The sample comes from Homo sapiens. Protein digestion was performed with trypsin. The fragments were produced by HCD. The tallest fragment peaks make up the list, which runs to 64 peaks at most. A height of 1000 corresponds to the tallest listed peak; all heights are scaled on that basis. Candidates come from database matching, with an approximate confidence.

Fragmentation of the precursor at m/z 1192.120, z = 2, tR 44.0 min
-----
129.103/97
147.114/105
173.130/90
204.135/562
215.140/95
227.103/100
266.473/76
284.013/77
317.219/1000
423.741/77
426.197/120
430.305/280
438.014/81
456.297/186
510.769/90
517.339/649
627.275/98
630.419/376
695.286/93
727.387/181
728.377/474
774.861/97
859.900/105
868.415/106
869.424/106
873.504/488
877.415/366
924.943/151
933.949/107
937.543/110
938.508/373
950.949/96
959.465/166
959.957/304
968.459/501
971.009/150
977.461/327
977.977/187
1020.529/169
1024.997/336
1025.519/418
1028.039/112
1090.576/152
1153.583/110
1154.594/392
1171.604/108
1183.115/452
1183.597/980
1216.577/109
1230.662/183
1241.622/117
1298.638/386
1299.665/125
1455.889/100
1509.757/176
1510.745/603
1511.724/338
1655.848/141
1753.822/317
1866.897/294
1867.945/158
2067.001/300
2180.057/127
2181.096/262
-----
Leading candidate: SLQNQ[+0.9840]RPLSESGPDNELSILGK
Probability correct: 0.70
Other contenders: SLQN[+0.9840]QRPLSESGPDNELSILGK (0.20); SLQ[+0.9840]NQRPLSESGPDNELSILGK (0.05)
Species: Homo sapiens
Measured neutral mass: 2382.225 Da
Matched peaks under the best match: y3 at 317.219 | prec-NH3(2+) at 1183.597 | y5 at 517.339 | y2 at 204.135 | b18-H2O(2+) at 968.459 | y8 at 873.504 | b6 at 728.377 | prec-H2O(2+) at 1183.115 | b9 at 1025.519 | b10 at 1154.594 | b12 at 1298.638 | y6 at 630.419 | b8 at 938.508 | b16(2+) at 877.415 | b19-H2O(2+) at 1024.997 | b18(2+) at 977.461 | b16 at 1753.822 | b19 at 2067.001 | b17 at 1866.897 | y4 at 430.305 | b17-H2O(2+) at 924.943 | y18(2+) at 971.009 | y16 at 1655.848 | b20 at 2180.057 | b4-NH3 at 426.197 | b11 at 1241.622 | y19(2+) at 1028.039 | b17(2+) at 933.949 | y1 at 147.114 | y1-H2O at 129.103 | a2 at 173.130